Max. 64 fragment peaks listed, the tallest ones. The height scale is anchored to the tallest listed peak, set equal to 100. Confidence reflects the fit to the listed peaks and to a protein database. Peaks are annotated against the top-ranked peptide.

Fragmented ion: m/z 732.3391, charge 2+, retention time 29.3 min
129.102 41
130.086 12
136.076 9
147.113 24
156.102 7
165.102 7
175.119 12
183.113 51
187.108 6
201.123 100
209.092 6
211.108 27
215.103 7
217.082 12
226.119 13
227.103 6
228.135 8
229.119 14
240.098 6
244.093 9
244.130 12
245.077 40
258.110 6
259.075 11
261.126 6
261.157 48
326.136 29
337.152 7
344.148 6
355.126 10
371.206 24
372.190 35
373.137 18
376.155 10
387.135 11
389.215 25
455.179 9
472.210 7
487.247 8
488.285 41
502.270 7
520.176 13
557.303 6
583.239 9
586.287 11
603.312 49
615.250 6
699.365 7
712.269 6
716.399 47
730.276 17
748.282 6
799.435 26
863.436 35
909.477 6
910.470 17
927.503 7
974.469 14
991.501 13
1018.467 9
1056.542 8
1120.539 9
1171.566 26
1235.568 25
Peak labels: y(1) +K at 147.11, y(2) +N at 261.16, y(3) +Q at 389.22, y(4) +V at 488.29, y(5) +N[Deamidated] at 603.31, y(6) +L at 716.40, y(7) +M[Oxidation] at 863.44, y(8) +Q at 991.50, y(9) +E at 1120.54, y(10) +D at 1235.57, b(2) +EV at 229.12, b(3) +D at 344.15, b(6) +EQM[Oxidation] at 748.28, y(1)-H2O at 129.10, y(1)-NH3 at 130.09, y(2)-NH3 at 244.13, y(3)-H2O at 371.21, y(3)-NH3 at 372.19, y(5)-NH3 at 586.29, y(6)-NH3 at 699.37, y(7)-CH4SO at 799.44, y(8)-NH3 at 974.47, y(9)-CH4SO at 1056.54, y(10)-CH4SO at 1171.57, b(2)-H2O at 211.11, b(3)-H2O at 326.14, b(4)-H2O at 455.18, b(5)-H2O at 583.24, b(6)-H2O at 730.28, a(2) at 201.12, internal VD-CO at 187.11, internal VD at 215.10, internal DE-CO at 217.08, internal VQ at 228.14, internal EQ-H2O at 240.10, internal DE at 245.08, internal EQ at 258.11, internal M[Oxidation]L at 261.13, internal DEQ-H2O at 355.13, internal DEQ at 373.14, internal M[Oxidation]LN[Deamidated] at 376.16, internal DEQM[Oxidation] at 520.18
Shortlist:
- EVDEQM[Oxidation]LN[Deamidated]VQNK, moderate
- EVDEQM[Oxidation]IN[Deamidated]VQNK, very weak

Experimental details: Peptides were generated by digestion with trypsin. MS/MS acquired on Orbitrap Fusion Lumos.